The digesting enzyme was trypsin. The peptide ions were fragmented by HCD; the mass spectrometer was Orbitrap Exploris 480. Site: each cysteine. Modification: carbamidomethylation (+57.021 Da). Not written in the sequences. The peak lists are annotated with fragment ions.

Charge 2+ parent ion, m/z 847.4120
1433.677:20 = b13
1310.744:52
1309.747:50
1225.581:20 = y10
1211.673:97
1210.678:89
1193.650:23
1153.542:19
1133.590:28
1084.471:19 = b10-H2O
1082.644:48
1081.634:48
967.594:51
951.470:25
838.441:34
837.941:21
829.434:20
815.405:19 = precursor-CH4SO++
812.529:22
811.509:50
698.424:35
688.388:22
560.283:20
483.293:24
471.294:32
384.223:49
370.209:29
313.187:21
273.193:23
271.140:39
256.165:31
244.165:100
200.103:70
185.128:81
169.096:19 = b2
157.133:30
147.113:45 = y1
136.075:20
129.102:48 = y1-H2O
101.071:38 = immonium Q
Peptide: APTAQEIEDM(ox)LFANK [fairly confident]
Precursor error: +3.9 ppm; Cleavages seen: 4 of 14; Source protein: Bifunctional purine biosynthesis protein PurH (purH, A0A139KVE4); Location: 386-400; Residues the ladder does not order: A1-P2, T3-Q5, E6-A13
Another precursor seems to contribute: IAAQVENGVLNINLPK, 2+, precursor 846.98. Ions: 185.128 [b2], 244.165 [y2], 256.165 [b3], 384.223 [b4], 471.294 [y4], 483.293 [b5], 698.424 [y6], 811.509 [y7], 967.594 [y9], 1081.634 [y10], 1210.678 [y11], 1309.747 [y12]